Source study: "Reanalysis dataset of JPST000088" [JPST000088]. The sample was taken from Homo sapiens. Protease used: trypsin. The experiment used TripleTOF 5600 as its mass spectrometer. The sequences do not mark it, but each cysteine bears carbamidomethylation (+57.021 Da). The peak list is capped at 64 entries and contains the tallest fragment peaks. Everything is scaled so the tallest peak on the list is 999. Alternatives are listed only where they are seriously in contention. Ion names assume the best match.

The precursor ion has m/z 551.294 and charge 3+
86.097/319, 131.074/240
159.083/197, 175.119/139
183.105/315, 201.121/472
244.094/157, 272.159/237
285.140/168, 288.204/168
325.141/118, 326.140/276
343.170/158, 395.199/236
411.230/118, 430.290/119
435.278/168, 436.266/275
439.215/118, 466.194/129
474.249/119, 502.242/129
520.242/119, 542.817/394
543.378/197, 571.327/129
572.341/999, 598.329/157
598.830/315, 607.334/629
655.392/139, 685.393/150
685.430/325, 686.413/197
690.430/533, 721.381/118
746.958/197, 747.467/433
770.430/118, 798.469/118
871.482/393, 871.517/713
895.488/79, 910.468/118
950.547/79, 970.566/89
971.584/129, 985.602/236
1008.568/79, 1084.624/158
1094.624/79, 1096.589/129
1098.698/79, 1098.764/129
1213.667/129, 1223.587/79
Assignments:
- 175.119: y1
- 288.204: y2
- 435.278: y3
- 572.341: y4
- 685.430: y5
- 871.482: y6
- 970.566: y7
- 1084.624: y8
- 542.817: y8 2+
- 1213.667: y9
- 607.334: y9 2+
- 721.381: y11 2+
- 326.140: b3
- 439.215: b4
- 598.329: y9-H2O 2+
- 598.830: y9-NH3 2+
- 411.230: a4
- 86.097: Imm-L/I
Best hit: (pyro)-QVDLENVWLHFIR
Reliability: 99%
Mods: cyclisation to pyroglutamate on the N-terminus
Calculated monoisotopic mass: 1650.8518 Da
Share of listed intensity explained: 41%
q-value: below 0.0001
Protein match: Procollagen-lysine,2-oxoglutarate 5-dioxygenase 2 (PLOD2, O00469)
Protein positions: 615-627
Order not shown by the fragments: Q1-V2